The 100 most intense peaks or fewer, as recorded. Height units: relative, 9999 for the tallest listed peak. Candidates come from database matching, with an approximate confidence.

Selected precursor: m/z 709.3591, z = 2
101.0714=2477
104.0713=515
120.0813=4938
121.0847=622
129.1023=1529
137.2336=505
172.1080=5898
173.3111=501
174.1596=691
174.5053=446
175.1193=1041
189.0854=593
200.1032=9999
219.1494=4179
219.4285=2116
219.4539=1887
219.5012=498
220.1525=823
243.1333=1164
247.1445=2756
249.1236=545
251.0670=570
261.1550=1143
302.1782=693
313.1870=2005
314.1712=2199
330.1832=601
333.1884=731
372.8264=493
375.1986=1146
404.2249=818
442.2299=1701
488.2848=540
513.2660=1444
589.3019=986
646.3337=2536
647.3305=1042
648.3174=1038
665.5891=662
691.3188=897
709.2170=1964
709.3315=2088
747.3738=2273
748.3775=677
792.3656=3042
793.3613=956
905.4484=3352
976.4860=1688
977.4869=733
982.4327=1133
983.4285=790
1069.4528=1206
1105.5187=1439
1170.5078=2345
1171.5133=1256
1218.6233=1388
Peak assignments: 261.16 (y_2+ +NK), 375.20 (y_3+ +N), 488.28 (y_4+ +L), 648.32 (y_5+ +C(cam)), 792.37 (y_7+ +GS), 905.45 (y_8+ +L), 976.49 (y_9+ +A), 1105.52 (y_10+ +E), 1218.62 (y_11+ +L), 200.10 (b_2+ +(cam)-AA), 313.19 (b_3+ +L), 442.23 (b_4+ +E), 513.27 (b_5+ +A), 129.10 (y_1-H2O+), 101.07 (a_1+), 172.11 (a_2+), 243.13 (LE internal), 314.17 (ALE internal), 977.49 (y_9+ M+1)
Peptide: (cam)-AALEALGSC(cam)LNNK
Estimated confidence: favoured, 70%
Alternatives: none found
Neutral mass: 1416.704 Da

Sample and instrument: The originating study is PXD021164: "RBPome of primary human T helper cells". Organism of origin: Homo sapiens. Proteolysis: trypsin. Mass spectrometer Q Exactive HF, fragmentation HCD.